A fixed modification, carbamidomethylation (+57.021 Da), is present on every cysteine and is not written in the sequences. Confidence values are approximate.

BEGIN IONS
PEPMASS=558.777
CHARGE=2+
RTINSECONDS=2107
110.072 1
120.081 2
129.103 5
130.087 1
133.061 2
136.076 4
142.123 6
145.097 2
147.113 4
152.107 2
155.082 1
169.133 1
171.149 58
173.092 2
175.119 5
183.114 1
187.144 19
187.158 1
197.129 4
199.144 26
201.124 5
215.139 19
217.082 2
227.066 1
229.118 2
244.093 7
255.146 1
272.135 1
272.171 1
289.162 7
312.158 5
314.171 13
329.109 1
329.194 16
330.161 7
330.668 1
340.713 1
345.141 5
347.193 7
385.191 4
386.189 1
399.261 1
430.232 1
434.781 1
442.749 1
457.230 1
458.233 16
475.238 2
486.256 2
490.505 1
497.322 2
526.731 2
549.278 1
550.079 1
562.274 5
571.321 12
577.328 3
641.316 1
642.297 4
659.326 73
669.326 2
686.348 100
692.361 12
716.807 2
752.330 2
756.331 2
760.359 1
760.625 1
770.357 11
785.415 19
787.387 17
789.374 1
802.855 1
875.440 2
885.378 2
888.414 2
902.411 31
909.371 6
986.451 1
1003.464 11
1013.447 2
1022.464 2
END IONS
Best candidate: LTDQPSWNR
Estimated probability: 99%
PTMs: none; Molecular formula: C48H73N15O16; Share of listed intensity explained: 38%; Cleavages seen: 8 of 8; Protein match: Homeobox protein Meis1 (MEIS1, O00470); Position in protein: 207-215; Species: Homo sapiens; Observed mass: 1115.539 Da
Peak identities: y5+ = 659.33, y7+ = 902.41, b2+ = 215.14, a2+ = 187.14, y6+ = 787.39, y6-NH3+ = 770.36, y8+ = 1003.46, y2+ = 289.16, int(DQ) = 244.09, y1+ = 175.12, y4+ = 562.27, b3-H2O+ = 312.16, int(TDQ) = 345.14, y6-H2O++ = 385.19, b2-H2O+ = 197.13, int(TD) = 217.08, y7-NH3+ = 885.38, y3+ = 475.24, y5-H2O+ = 641.32, y2-NH3+ = 272.14, y3-H2O+ = 457.23

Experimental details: The sample is from Homo sapiens. Fragment ions were generated by HCD.